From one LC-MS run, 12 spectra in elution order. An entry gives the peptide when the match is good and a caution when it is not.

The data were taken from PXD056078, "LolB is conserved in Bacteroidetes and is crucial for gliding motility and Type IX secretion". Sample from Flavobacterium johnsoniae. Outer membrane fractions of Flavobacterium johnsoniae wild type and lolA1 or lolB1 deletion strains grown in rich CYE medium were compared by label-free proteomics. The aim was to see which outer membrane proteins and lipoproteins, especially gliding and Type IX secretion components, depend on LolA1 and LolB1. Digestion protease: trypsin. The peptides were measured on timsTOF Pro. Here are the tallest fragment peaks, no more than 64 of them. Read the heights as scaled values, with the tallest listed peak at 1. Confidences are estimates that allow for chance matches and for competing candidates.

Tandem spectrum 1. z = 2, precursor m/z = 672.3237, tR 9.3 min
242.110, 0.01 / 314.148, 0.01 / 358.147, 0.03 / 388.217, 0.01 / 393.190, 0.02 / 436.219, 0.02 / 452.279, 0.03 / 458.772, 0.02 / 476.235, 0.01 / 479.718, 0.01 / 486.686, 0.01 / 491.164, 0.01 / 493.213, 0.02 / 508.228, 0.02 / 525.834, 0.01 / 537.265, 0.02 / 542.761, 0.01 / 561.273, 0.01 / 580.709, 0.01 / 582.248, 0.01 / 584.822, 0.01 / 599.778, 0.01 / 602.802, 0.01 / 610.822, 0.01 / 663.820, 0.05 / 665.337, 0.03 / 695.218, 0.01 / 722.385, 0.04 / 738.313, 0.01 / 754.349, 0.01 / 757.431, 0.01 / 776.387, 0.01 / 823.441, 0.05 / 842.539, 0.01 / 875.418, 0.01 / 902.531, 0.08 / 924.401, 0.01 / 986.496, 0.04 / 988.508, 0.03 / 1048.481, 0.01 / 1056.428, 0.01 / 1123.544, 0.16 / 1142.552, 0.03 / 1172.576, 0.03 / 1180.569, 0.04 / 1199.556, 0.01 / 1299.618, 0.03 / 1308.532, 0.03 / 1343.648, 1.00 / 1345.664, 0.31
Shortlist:
1. YGHYTK(+57.02)TTGMK 0.90
Monoisotopic mass: 1342.6340 Da
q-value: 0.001
Protein: DUF3570 domain-containing protein (SAMN05444388_12510, A0A1M5W928)
Position in protein: 371-381
Identified fragments:
358.147 → b3
436.219 → y4
537.265 → y5
663.820 → p-NH3 2+
722.385 → y6
823.441 → y7
986.496 → y8
1048.481 → b9-H2O
1123.544 → y9
1180.569 → y10

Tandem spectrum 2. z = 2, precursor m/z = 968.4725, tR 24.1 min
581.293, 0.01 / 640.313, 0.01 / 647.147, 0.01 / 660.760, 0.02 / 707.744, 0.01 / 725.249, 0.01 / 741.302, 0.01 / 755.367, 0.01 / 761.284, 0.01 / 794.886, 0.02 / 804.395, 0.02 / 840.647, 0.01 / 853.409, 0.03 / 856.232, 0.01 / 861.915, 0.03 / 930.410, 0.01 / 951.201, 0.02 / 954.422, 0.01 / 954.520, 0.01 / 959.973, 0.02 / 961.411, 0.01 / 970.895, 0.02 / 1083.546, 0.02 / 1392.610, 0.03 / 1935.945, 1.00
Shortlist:
1. TIDPNEVNSLPHNEAGTK 0.45
2. anything else 0.55
Identified fragments:
755.367 → y14 2+
794.886 → y15-H2O 2+
853.409 → y8
959.973 → p-NH3 2+
1083.546 → b10
1935.945 → p

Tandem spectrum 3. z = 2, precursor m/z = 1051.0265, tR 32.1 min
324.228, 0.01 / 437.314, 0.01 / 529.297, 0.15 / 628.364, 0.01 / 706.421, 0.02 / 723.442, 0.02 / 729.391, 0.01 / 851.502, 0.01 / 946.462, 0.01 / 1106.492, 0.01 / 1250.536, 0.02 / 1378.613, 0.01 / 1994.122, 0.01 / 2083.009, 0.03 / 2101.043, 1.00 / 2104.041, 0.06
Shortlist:
1. PLIITNAQGSC(+57.02)GC(+57.02)TVPTSPK 0.90
Monoisotopic mass: 2100.0344 Da
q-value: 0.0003
Protein: DUF1573 domain-containing protein (SAMN05444388_101189, A0A1M5FZN7)
Position in protein: 64-83
Identified fragments:
324.228 → b3
437.314 → b4
529.297 → y5
628.364 → y6
706.421 → b7-NH3
723.442 → b7
851.502 → b8
946.462 → y9
1106.492 → y10
1250.536 → y12
1378.613 → y13
2101.043 → p

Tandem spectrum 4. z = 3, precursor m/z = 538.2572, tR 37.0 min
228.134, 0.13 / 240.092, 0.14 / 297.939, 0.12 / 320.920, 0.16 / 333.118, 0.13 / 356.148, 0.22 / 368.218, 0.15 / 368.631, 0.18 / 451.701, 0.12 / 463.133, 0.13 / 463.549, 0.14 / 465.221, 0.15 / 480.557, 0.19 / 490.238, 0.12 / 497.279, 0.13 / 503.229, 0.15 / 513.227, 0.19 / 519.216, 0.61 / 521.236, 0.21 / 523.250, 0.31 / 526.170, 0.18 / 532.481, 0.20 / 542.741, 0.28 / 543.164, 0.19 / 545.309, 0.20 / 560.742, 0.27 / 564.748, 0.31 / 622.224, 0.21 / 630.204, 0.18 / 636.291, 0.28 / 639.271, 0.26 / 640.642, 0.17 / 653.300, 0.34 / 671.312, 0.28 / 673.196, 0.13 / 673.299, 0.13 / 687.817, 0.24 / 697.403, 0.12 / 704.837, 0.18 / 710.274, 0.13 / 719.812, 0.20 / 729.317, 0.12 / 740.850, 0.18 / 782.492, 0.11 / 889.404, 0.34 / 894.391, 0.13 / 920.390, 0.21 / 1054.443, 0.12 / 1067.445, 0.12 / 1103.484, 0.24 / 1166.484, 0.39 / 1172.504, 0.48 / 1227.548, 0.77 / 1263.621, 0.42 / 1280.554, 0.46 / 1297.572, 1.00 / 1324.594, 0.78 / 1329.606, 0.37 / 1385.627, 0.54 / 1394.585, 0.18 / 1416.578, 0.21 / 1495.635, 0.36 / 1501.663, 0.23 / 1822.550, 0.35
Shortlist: unidentified

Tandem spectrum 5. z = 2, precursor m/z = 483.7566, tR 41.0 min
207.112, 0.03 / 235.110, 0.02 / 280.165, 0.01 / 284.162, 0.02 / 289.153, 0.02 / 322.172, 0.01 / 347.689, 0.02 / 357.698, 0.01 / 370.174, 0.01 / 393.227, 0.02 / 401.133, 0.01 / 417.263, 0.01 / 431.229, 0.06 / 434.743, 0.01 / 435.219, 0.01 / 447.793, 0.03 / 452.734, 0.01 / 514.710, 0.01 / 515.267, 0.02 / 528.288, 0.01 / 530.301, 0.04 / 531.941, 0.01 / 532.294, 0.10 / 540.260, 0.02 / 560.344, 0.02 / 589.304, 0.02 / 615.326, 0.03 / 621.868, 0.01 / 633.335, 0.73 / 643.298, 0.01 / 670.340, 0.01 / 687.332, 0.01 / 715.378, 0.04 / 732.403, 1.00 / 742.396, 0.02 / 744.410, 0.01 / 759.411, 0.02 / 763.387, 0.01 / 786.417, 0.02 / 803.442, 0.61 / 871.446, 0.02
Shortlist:
1. YAVTD(-18.01)LFR 0.60
2. anything else 0.40
Identified fragments:
207.112 → a2
235.110 → b2
357.698 → y6-H2O 2+
417.263 → y3-H2O
435.219 → b4
515.267 → y4-NH3
532.294 → y4
615.326 → y5-H2O
633.335 → y5
715.378 → y6-NH3
732.403 → y6
786.417 → y7-NH3
803.442 → y7

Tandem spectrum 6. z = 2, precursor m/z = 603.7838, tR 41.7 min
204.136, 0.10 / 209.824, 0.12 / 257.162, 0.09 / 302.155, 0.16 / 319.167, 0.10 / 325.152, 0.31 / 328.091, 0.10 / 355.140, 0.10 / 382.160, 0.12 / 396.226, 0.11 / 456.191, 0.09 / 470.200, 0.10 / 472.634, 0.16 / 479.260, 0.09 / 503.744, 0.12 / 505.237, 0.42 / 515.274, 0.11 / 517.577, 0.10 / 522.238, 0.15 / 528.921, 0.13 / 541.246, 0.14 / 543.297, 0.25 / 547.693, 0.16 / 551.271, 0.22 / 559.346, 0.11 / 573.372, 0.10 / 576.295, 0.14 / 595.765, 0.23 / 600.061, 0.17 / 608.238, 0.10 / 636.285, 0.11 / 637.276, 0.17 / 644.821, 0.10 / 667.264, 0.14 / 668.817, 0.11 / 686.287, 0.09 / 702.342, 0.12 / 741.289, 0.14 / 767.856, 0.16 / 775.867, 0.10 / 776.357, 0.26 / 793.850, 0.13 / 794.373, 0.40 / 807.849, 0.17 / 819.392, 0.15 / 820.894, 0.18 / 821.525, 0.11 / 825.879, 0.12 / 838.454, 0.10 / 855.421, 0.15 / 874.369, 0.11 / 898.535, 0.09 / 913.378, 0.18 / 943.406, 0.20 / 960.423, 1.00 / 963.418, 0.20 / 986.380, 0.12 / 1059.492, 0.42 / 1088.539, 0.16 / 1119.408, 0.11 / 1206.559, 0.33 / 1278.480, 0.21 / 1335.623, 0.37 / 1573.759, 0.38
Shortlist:
1. FVN(-17.03)NLMWDGK 0.35
2. FVNN(-17.03)LMWDGK 0.35
3. anything else 0.30
Identified fragments, taking the likeliest candidate:
204.136 → y2
319.167 → y3
325.152 → N(-17.03)NL internal
456.191 → N(-17.03)NLM internal
505.237 → y4
636.285 → y5
702.342 → b6
943.406 → y8-NH3
960.423 → y8
1059.492 → y9

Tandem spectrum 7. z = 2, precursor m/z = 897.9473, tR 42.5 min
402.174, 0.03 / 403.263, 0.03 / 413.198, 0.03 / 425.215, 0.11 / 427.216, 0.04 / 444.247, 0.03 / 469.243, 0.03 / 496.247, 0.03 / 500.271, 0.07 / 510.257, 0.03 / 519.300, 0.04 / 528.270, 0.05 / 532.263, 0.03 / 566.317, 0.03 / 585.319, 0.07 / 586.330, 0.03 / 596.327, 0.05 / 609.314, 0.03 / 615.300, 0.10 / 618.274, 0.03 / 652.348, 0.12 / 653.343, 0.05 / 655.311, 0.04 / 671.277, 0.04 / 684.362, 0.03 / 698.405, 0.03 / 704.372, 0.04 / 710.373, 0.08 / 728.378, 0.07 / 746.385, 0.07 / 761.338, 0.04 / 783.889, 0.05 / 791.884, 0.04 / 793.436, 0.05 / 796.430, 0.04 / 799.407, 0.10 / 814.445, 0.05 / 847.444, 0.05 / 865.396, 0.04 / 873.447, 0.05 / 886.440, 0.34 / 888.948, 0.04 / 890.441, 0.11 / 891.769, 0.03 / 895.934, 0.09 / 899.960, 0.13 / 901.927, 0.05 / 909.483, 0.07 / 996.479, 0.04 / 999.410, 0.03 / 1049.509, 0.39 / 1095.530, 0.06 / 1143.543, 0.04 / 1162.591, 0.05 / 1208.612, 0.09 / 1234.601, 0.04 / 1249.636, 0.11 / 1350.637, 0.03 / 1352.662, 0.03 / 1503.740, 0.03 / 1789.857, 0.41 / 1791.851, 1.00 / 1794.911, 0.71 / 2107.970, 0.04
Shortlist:
1. LTETTSLYSFGGISYR 0.90
Monoisotopic mass: 1793.8836 Da
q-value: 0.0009
Protein: Iron complex outermembrane recepter protein (SAMN05444388_101451, A0A1M5GK54)
Position in protein: 358-373
Identified fragments:
425.215 → y3
427.216 → b4-H2O
528.270 → b5-H2O
615.300 → b6-H2O
652.348 → y6
728.378 → b7-H2O
746.385 → b7
799.407 → y7
886.440 → y8
888.948 → p-H2O 2+
996.479 → b9
1049.509 → y9
1143.543 → b10
1162.591 → y10
1249.636 → y11
1352.662 → b13-H2O

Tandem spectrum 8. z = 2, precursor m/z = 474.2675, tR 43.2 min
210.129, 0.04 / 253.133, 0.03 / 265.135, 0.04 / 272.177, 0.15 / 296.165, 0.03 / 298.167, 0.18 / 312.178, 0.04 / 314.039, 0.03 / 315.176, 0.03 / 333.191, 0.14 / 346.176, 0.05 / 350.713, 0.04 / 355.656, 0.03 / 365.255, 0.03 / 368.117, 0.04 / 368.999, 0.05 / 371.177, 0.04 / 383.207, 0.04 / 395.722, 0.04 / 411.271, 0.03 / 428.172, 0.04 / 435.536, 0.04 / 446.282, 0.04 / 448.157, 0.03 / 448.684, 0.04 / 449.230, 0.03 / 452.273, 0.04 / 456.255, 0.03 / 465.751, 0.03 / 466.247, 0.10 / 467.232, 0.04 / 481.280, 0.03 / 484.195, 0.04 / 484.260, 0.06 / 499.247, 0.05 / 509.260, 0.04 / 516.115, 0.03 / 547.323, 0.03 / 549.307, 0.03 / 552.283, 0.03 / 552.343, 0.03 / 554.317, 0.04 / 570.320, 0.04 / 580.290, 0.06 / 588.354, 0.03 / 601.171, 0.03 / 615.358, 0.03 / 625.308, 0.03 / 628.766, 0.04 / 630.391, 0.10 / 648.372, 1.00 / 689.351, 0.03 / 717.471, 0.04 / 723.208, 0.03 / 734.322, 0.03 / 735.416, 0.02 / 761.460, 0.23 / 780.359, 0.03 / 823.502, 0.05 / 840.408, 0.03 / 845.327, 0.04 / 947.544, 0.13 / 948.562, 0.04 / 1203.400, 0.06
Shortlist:
1. WITTLWK 0.98
Monoisotopic mass: 946.5276 Da
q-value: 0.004
Identified fragments:
272.177 → a2
333.191 → y2
383.207 → b3-H2O
446.282 → y3
465.751 → p-NH3 2+
484.260 → b4-H2O
547.323 → y4
615.358 → b5
648.372 → y5
761.460 → y6
947.544 → p

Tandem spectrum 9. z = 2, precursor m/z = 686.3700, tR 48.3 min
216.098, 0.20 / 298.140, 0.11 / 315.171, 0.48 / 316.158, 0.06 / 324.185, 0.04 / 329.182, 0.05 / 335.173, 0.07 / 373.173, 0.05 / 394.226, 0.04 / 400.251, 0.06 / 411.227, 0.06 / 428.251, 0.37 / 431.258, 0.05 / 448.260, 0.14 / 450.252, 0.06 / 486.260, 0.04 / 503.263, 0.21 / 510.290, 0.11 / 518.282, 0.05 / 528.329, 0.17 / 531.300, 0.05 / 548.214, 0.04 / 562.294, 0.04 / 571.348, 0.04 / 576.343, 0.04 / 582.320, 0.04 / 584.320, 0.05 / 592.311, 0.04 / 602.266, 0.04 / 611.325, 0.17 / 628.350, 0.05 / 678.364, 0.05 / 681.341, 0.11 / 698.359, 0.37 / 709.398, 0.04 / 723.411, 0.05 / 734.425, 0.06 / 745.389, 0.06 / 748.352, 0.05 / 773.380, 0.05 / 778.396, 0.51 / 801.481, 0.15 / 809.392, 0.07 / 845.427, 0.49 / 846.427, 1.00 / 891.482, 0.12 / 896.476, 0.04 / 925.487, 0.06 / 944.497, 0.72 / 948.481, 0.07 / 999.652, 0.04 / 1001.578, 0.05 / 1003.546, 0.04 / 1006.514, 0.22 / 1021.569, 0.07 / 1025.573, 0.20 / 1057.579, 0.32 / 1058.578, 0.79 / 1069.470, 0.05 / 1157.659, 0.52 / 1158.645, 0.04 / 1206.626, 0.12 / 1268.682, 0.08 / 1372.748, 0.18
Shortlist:
1. SQVLVFSYIGMK 0.99
Monoisotopic mass: 1370.7268 Da
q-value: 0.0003
Identified fragments:
216.098 → b2
298.140 → b3-NH3
315.171 → b3
335.173 → y3
411.227 → b4-NH3
428.251 → b4
448.260 → y4
510.290 → b5-NH3
611.325 → y5
681.341 → y6-NH3
698.359 → y6
845.427 → y7
944.497 → y8
1057.579 → y9

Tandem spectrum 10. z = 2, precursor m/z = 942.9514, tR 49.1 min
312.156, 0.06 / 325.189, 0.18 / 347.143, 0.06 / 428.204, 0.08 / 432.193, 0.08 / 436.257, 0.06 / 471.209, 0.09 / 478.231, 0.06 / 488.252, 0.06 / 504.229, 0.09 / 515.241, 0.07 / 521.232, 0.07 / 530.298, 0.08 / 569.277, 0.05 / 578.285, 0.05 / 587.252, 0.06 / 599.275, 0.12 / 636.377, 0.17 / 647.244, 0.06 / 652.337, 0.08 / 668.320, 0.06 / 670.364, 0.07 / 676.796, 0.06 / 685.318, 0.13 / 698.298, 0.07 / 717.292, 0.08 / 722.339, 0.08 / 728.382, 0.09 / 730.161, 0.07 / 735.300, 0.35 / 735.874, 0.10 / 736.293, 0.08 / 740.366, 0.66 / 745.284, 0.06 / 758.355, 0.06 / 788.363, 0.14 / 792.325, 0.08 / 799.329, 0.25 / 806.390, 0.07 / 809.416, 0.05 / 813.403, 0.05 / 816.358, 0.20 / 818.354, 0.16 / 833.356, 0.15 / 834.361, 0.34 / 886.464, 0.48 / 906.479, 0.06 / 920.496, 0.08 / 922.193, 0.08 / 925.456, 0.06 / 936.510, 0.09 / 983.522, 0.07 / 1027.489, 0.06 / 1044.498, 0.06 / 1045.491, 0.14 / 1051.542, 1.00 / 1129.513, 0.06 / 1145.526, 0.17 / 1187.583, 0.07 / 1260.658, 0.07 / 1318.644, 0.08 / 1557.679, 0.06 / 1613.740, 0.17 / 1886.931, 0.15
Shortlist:
1. MAQTTSDVPITPAGVYSF 0.90
Monoisotopic mass: 1883.8975 Da
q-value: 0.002
Protein: Outer membrane protein beta-barrel domain-containing protein (Fjoh_1311, A5FKD0)
Position in protein: 109-126
Identified fragments:
312.156 → DVP internal
432.193 → b4
488.252 → PAGVY internal
515.241 → y4
717.292 → b7-H2O
722.339 → y7-H2O
735.300 → b7
740.366 → y7
816.358 → b8-H2O
834.361 → b8
1027.489 → b10-NH3
1044.498 → b10
1051.542 → y10

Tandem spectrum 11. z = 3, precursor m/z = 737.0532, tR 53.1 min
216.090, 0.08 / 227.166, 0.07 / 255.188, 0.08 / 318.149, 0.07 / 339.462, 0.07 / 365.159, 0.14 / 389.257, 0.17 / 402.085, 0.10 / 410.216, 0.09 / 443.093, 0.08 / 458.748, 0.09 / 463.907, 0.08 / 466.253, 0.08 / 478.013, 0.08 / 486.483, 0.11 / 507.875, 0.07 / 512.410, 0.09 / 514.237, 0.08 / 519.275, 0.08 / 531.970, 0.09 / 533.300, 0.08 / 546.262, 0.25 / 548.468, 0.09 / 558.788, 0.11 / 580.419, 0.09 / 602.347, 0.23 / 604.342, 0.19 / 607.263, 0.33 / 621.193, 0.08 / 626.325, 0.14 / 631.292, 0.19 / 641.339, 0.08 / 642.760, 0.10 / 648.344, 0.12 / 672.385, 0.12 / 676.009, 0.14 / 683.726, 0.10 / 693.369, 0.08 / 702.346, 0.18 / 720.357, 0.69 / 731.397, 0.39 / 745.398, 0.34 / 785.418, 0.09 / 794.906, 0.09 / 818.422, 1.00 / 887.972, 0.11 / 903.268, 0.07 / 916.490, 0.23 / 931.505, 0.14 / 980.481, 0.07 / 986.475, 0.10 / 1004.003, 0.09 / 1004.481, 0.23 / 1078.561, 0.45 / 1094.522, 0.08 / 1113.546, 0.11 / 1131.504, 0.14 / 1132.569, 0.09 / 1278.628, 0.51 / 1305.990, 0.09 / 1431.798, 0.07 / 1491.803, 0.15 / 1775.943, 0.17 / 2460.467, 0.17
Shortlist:
1. LASYN(+0.98)GIPVSQFLSEDVLQK 0.85
2. anything else 0.15
Monoisotopic mass: 2208.1314 Da
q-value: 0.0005
Protein: Malate dehydrogenase (mdh, A5FHP3)
Position in protein: 186-205
Identified fragments:
466.253 → y8 2+
602.347 → y5
607.263 → b6
702.346 → b7-H2O
720.357 → b7
731.397 → y6
745.398 → y13 2+
818.422 → y7
887.972 → y16 2+
916.490 → b9
931.505 → y8
986.475 → b10-NH3
1004.003 → y18-H2O 2+
1004.481 → y18-NH3 2+
1078.561 → y9
1113.546 → b11-H2O
1278.628 → b12

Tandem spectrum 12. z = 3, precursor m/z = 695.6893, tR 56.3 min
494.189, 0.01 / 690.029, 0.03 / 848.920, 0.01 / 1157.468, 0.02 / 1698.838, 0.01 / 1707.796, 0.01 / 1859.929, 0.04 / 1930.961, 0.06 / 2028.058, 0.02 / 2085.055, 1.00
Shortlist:
1. GPASSLYGSEAVGGLINIITK with a calcium ion in place of two protons (+37.947 Da) (unlocalised) 0.40
2. anything else 0.60
Identified fragments:
1157.468 → b12
1707.796 → b18-NH3
1859.929 → y18
1930.961 → y19
2028.058 → y20
2085.055 → p